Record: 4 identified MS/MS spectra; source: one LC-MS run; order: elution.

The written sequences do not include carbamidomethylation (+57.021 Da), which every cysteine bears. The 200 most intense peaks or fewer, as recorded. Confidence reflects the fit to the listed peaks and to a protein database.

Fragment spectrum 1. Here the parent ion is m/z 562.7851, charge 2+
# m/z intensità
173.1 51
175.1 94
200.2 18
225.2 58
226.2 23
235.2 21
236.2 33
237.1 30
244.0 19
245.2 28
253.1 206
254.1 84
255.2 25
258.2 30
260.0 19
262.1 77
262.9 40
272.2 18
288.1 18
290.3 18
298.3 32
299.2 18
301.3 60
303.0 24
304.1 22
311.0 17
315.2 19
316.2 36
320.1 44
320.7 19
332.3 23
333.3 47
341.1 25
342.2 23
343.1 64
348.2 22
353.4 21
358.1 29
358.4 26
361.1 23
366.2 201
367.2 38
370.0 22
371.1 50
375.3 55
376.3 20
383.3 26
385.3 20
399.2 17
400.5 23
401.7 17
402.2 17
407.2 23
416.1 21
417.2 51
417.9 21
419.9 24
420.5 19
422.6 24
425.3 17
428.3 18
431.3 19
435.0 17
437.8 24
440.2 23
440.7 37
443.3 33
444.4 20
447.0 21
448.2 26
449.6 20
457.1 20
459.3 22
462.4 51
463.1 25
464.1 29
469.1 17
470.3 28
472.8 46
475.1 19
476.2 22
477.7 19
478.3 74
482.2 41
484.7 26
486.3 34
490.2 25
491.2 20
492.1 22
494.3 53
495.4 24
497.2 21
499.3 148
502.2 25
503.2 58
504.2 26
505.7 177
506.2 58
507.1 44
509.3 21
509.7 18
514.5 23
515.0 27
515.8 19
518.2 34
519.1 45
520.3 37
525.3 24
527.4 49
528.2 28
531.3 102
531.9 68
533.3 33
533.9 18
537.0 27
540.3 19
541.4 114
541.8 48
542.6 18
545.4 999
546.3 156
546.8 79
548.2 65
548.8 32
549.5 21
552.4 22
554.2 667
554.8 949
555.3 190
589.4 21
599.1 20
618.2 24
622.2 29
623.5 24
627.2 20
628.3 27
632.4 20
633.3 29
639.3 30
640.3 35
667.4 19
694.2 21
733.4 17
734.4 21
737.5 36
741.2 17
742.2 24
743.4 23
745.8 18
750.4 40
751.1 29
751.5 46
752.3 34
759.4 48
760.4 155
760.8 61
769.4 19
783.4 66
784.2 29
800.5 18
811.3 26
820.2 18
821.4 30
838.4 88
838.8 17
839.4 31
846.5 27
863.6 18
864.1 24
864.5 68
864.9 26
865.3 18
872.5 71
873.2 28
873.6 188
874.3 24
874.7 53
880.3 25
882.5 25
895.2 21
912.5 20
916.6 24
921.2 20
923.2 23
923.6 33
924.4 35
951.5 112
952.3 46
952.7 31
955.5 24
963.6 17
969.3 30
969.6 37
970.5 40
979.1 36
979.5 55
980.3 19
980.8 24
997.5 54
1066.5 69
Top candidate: DHLQQQLDK
Estimated probability: 99%
Intensity explained: 25%; Bonds covered: 7 of 8; Stretches of unproven order: D8-K9
Peak assignments:
* 262.1 = y2
* 872.5 = y7
* 505.7 = y8 2+
* 253.1 = b2
* 366.2 = b3
* 494.3 = b4
* 622.2 = b5
* 750.4 = b6
* 348.2 = b3-H2O
* 554.2 = prec-H2O 2+
* 554.8 = prec-NH3 2+
* 367.2 = b3 13C

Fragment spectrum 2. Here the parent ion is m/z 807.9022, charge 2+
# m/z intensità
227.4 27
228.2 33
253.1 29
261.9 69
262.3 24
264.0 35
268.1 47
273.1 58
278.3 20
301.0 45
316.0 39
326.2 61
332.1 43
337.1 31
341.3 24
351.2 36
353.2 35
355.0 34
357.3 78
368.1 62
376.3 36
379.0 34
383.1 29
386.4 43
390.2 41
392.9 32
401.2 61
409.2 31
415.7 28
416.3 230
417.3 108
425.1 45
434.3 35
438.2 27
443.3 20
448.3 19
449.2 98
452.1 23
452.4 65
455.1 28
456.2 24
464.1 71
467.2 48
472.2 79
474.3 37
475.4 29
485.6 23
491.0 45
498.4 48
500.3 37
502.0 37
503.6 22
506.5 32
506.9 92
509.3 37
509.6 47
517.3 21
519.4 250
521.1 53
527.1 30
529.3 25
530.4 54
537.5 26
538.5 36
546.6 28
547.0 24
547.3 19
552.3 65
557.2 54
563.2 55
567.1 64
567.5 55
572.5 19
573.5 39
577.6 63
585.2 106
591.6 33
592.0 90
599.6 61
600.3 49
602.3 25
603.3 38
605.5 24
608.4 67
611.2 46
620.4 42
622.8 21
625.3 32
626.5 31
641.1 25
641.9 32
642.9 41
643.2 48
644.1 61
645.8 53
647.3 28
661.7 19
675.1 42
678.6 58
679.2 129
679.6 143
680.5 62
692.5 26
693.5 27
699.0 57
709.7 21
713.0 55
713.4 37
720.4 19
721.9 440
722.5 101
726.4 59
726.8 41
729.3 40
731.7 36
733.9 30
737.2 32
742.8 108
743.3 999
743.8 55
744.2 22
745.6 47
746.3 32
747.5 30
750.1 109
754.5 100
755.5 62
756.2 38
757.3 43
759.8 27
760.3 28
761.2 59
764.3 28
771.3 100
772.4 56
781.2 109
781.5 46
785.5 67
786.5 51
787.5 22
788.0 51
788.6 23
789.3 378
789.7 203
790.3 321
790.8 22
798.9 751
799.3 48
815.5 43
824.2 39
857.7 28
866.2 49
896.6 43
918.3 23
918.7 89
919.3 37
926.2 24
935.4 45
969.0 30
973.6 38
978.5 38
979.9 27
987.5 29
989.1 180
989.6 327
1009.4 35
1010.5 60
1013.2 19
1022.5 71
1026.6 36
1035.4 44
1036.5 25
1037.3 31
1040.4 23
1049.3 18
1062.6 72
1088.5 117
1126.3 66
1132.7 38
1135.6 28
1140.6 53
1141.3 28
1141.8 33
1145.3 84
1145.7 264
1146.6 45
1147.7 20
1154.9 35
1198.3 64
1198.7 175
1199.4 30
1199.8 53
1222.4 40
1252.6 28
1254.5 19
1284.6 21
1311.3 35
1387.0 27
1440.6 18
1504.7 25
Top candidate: ATPTVGVAHTSTSTER
Estimated probability: 99%
Intensity explained: 19%; Bonds covered: 9 of 15; Stretches of unproven order: A1-T2, P3-V5, T12-E15
Peak assignments:
* 781.2 = y7
* 918.7 = y8
* 989.6 = y9
* 1088.5 = y10
* 1145.7 = y11
* 721.9 = y14 2+
* 527.1 = b6
* 935.4 = b10
* 1022.5 = b11
* 1440.6 = b15
* 353.2 = b4-H2O
* 509.3 = b6-H2O
* 679.2 = b8-H2O
* 798.9 = prec-H2O 2+
* 1146.6 = y11 13C

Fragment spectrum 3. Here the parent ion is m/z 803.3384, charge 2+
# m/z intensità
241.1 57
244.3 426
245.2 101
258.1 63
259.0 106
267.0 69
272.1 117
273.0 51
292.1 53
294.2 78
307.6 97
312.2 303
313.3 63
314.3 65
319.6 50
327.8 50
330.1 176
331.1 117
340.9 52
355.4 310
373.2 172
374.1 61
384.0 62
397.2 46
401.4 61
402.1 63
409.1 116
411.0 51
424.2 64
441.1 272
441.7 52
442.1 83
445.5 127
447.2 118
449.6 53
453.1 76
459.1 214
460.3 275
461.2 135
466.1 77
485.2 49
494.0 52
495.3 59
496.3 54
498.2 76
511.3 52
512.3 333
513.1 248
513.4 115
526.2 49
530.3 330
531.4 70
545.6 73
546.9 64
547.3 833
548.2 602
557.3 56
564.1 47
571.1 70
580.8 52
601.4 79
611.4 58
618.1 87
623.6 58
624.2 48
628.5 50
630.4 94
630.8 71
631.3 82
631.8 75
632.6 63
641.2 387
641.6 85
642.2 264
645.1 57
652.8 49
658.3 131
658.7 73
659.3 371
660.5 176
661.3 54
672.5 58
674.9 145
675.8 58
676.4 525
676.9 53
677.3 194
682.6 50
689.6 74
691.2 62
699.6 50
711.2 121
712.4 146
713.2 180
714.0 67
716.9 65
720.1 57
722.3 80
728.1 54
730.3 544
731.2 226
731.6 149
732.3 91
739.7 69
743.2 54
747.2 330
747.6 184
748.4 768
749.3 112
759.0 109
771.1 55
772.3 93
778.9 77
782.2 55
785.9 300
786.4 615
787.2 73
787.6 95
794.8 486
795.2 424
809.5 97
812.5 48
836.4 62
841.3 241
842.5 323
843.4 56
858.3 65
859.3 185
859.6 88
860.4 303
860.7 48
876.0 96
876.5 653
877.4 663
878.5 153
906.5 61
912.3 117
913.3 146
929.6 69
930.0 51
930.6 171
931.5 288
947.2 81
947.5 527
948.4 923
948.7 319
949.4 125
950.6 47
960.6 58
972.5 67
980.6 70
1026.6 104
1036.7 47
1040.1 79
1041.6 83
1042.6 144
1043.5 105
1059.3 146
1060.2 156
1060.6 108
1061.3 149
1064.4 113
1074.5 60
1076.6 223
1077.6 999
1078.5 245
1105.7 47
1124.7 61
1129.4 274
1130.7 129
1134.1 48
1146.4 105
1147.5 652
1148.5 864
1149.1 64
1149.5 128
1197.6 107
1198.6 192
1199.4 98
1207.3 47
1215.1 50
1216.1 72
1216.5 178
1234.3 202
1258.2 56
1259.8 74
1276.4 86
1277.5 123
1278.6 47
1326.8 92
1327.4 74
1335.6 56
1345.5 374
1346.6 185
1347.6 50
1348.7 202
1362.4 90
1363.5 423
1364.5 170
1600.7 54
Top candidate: EEAEAEAEAESSEPK
Estimated probability: 99%
Intensity explained: 30%; Bonds covered: 12 of 14; Stretches of unproven order: P14-K15
Peak assignments:
* 244.3 = y2
* 373.2 = y3
* 460.3 = y4
* 547.3 = y5
* 676.4 = y6
* 747.2 = y7
* 876.5 = y8
* 947.5 = y9
* 1076.6 = y10
* 1147.5 = y11
* 259.0 = b2
* 330.1 = b3
* 459.1 = b4
* 530.3 = b5
* 659.3 = b6
* 730.3 = b7
* 859.3 = b8
* 1146.4 = b11
* 658.3 = y6-H2O
* 929.6 = y9-H2O
* 241.1 = b2-H2O
* 312.2 = b3-H2O
* 441.1 = b4-H2O
* 512.3 = b5-H2O
* 841.3 = b8-H2O
* 794.8 = prec-H2O 2+
* 795.2 = prec-NH3 2+
* 374.1 = y3 13C
* 531.4 = b5 13C
* 660.5 = b6 13C
* 731.2 = b7 13C

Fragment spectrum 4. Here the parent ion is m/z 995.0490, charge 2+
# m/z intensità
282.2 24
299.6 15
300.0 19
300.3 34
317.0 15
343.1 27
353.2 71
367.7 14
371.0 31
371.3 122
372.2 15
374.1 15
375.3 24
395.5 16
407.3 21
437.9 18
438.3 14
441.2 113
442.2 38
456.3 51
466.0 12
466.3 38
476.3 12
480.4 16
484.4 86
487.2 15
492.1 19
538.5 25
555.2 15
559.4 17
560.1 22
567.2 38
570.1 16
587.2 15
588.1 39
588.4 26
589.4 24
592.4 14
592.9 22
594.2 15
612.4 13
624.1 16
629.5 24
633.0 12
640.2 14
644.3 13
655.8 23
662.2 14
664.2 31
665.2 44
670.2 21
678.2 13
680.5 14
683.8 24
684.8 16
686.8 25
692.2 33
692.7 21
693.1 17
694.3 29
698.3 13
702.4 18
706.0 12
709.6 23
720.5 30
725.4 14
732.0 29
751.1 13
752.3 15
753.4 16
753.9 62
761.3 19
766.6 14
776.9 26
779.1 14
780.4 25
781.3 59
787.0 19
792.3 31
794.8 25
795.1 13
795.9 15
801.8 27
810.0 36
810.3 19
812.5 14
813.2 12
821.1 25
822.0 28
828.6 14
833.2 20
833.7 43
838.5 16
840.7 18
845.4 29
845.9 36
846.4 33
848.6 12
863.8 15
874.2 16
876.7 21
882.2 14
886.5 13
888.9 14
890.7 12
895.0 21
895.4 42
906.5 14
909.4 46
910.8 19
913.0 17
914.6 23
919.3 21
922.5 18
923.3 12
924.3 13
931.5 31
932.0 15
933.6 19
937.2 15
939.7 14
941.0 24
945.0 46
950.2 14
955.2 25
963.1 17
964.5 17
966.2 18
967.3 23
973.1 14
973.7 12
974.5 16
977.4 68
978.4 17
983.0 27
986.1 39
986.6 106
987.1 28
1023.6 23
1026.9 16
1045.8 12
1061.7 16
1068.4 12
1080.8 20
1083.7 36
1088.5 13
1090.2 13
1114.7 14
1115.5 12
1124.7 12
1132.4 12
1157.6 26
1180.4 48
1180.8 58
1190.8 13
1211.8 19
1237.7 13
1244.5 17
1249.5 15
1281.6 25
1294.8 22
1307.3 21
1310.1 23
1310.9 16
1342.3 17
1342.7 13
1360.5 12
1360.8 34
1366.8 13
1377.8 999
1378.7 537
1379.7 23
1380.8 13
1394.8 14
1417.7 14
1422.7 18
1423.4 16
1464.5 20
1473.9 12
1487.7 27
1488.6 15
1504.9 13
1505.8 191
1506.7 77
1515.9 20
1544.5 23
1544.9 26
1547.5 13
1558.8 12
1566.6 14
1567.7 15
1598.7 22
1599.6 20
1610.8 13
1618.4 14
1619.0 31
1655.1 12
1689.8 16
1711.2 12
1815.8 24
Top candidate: TVVAIKPQENTQLSGLYK
Estimated probability: 99%
Intensity explained: 38%; Bonds covered: 8 of 17; Stretches of unproven order: T1-V3, Q8-E9, T11-L13, S14-K18
Peak assignments:
* 567.2 = y5
* 1023.6 = y9
* 1377.8 = y12
* 1505.8 = y13
* 1619.0 = y14
* 300.3 = b3
* 371.3 = b4
* 484.4 = b5
* 709.6 = b7
* 1080.8 = b10
* 282.2 = b3-H2O
* 353.2 = b4-H2O
* 466.3 = b5-H2O
* 456.3 = a5
* 372.2 = b4 13C
* 1378.7 = y12 13C
* 1506.7 = y13 13C

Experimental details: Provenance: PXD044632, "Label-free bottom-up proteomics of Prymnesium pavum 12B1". The sample was taken from Prymnesium parvum. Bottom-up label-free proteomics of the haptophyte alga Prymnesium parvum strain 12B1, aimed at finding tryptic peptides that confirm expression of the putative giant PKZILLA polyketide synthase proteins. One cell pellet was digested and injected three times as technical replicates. Sample details: strain: 12B1; material: lyophilized cell pellet; extract: tryptic peptides (urea/SDS lysate). enzyme=trypsin. Mass spectrometer Orbitrap Fusion, fragmentation CID. Fragment m/z values are accurate only to about 0.5.